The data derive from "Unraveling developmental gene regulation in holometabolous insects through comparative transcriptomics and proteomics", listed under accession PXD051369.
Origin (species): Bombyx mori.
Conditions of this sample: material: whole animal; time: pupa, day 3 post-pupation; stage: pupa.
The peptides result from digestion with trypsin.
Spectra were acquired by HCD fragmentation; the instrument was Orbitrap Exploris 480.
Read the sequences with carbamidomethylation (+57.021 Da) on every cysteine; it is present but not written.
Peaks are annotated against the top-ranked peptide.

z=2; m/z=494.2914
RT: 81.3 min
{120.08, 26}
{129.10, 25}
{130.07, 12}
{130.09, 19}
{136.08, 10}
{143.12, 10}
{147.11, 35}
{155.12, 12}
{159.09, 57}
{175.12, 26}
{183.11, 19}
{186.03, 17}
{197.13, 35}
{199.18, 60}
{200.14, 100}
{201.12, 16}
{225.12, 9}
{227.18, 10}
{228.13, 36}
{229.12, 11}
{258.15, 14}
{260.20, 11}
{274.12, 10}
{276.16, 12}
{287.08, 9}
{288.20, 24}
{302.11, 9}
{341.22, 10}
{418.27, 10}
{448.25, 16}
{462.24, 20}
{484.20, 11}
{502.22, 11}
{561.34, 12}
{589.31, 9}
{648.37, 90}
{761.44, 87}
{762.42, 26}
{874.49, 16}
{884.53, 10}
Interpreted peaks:
* 147.11 = y1
* 260.20 = y2
* 418.27 = y4
* 874.49 = y8
* 227.18 = b2
* 129.10 = y1-18
* 130.09 = y1-17
* 201.12 = y4-17^2
* 258.15 = y5-18^2
* 199.18 = a2
Candidates:
1. IIDLDSALK (65%)
2. ILDKEELK (30%)